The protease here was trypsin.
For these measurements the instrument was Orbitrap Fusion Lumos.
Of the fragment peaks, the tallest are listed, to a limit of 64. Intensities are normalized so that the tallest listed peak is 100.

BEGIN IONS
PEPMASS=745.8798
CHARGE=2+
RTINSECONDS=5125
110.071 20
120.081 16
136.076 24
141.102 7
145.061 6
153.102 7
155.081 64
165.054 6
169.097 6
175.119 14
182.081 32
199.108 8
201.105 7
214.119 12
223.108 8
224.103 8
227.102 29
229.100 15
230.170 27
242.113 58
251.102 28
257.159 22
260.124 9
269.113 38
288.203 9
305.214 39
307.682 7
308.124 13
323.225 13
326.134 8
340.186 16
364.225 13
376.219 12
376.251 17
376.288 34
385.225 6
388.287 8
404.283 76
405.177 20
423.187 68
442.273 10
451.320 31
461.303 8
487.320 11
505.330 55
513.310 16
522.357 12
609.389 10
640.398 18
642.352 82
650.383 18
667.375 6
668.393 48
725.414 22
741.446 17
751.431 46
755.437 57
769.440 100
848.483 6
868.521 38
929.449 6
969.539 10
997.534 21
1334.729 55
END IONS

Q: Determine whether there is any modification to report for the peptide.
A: Yes, this peptide has a TMTpro tag on the N-terminus.

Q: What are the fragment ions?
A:
m/z 182.08: y1 +Y
m/z 269.11: y2 +S
m/z 326.13: y3 +G
m/z 423.19: y4 +P
m/z 404.28: b1 +(+304.21)-V
m/z 505.33: b2 +T
m/z 668.39: b3 +Y
m/z 769.44: b4 +T
m/z 997.53: b6 +PM
m/z 251.10: y2-H2O
m/z 308.12: y3-H2O
m/z 405.18: y4-H2O
m/z 487.32: b2-H2O
m/z 650.38: b3-H2O
m/z 751.43: b4-H2O
m/z 848.48: b5-H2O
m/z 376.29: a1
m/z 640.40: a3
m/z 741.45: a4
m/z 969.54: a6
m/z 141.10: int(AP-CO)
m/z 145.06: int(GS)
m/z 155.08: int(PG)
m/z 169.10: int(AP)
m/z 199.11: int(TP)
m/z 201.11: int(PM-CO)
m/z 224.10: int(PGS-H2O)
m/z 229.10: int(PM)
m/z 242.11: int(PGS)
m/z 136.08: imm Y
m/z 305.21: intact tag

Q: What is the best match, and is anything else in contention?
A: (+304.21)-VTYTPMAPGSY, firm, 99%